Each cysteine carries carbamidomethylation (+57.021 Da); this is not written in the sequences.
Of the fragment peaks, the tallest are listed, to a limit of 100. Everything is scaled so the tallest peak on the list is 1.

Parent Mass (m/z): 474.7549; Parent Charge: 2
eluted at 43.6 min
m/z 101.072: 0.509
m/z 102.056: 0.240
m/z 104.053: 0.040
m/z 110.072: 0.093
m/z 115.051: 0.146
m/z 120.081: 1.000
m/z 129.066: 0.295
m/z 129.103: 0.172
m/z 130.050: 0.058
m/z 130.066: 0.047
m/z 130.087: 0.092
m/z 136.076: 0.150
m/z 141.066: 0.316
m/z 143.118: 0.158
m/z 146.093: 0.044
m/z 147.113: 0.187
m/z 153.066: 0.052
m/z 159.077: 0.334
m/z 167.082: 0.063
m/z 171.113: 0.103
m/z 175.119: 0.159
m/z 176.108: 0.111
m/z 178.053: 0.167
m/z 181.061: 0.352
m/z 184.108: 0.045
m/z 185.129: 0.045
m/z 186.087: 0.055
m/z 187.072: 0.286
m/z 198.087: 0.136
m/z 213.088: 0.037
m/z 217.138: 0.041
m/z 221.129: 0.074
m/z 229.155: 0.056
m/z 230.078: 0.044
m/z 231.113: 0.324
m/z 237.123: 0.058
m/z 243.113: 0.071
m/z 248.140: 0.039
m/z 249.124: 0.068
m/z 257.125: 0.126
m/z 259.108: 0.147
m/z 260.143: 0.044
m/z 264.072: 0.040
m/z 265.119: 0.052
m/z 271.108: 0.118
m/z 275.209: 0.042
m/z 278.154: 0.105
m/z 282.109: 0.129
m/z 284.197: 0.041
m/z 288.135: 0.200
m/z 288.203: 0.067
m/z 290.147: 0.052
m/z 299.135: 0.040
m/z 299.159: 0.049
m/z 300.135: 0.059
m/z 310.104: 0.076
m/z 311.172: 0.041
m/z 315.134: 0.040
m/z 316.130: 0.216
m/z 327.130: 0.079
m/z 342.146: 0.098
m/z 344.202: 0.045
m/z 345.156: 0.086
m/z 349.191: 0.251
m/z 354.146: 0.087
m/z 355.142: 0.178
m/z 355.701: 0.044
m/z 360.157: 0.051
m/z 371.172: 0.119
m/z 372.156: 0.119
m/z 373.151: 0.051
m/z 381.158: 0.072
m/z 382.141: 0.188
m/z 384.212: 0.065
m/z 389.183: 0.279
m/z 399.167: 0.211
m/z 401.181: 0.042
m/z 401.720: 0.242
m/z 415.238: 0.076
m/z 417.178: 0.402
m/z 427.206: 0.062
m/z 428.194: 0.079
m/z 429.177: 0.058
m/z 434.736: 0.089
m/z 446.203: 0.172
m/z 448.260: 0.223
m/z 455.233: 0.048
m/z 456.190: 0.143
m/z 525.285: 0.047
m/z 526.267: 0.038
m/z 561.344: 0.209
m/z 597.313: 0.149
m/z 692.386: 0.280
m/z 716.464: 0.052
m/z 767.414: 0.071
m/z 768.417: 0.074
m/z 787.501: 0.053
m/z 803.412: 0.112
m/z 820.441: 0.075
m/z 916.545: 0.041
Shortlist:
* GAQMIVAMK (prob. 99%)
Mods: none; Elemental formula: C40H73N11O11S2; Monoisotopic mass: 947.4932 Da; Mass error: +2.1 ppm; Backbone bonds with an ion: 7 of 8; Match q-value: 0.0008; Measured neutral mass: 947.495 Da; Residues the ladder does not order: G1-A2
Identified fragments:
a2 101.072
b2 129.066
y6 692.386
y3 349.191
y4 448.260
y5 561.344
y1 147.113
y1-H2O 129.103
b3 257.125
y7-NH3 803.412
y2 278.154
y1-NH3 130.087
y7 820.441
y2-H2O 260.143
immonium M 104.053

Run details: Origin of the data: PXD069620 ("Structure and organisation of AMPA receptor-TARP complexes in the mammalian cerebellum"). Organism(s): Sus scrofa domesticus. Recorded for this sample: material: cerebellar synaptosome AMPA receptor complexes; treatment: GluA4 nanobody (Nb74) pull-down. Digested with trypsin. For these measurements the instrument was Q Exactive Plus and fragmentation was done by HCD.